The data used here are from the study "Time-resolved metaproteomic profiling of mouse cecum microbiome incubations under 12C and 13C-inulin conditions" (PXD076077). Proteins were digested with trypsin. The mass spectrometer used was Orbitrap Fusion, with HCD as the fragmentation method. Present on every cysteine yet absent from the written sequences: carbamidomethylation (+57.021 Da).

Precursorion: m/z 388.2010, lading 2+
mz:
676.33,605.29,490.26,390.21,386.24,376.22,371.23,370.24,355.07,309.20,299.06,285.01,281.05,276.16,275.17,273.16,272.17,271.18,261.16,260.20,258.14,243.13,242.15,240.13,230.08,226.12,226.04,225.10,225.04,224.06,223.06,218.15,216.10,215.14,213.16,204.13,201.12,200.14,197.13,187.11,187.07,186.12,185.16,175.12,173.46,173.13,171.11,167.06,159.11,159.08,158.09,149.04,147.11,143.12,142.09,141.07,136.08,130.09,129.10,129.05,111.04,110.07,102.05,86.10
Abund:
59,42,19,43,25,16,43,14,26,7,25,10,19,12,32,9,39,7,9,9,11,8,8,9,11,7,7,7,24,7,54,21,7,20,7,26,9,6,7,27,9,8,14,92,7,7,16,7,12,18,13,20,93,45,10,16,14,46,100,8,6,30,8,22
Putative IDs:
1. VADNTGAK [confident, 99%]
Elemental formula: C31H54N10O13
Precursor error: +0.3 ppm
Share of listed intensity explained: 38%
Bonds covered: 7 of 7
Observed mass: 774.387 Da
Marked peaks:
129.10 y(1)-H2O+
130.09 y(1)-NH3+
143.12 a(2)+
147.11 y(1)+
171.11 b(2)+
200.14 y(2)-H2O+
201.12 y(2)-NH3+
218.15 y(2)+
258.14 a(3)+
275.17 y(3)+
376.22 y(4)+
490.26 y(5)+
605.29 y(6)+
676.33 y(7)+